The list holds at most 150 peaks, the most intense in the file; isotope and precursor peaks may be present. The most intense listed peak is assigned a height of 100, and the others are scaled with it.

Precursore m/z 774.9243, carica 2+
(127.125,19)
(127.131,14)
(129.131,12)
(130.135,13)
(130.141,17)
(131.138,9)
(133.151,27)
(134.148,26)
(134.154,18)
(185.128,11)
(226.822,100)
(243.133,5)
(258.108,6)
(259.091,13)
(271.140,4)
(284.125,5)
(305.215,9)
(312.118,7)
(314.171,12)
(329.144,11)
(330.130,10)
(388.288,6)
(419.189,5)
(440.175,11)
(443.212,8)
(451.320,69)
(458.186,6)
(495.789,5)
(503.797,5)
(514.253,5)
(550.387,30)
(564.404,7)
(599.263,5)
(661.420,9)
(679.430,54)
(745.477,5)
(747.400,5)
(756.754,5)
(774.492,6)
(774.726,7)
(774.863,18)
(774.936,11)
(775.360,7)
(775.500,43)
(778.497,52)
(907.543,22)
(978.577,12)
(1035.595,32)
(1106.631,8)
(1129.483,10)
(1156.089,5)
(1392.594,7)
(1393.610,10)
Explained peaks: reporter ion 127.125, reporter ion 127.131, reporter ion 129.131, reporter ion 130.135, reporter ion 130.141, reporter ion 131.138, reporter ion 133.151, reporter ion 134.148, reporter ion 134.154, b2 185.128, internal LE 243.133, internal EAG 258.108, internal EE 259.091, cleaved tag 305.215, internal EEA-H2O 312.118, b3 314.171, internal EAGA 329.144, internal EEA 330.130, b4 443.212, y1 451.320, b5 514.253, y2 550.387, y3-H2O 661.420, y3 679.430, y4 778.497, y5 907.543, y6 978.577, y7 1035.595, y8 1106.631
Peptide call: ALEEAGAEVEVK[TMTpro]
Match probability: 0.99
Modified residues: a TMTpro tag on K12 | Monoisotopic mass: 1547.8367 Da | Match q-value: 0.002 | Observed mass: 1547.834 Da

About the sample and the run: The sample was digested using trypsin. Instrument used: Orbitrap Fusion Lumos.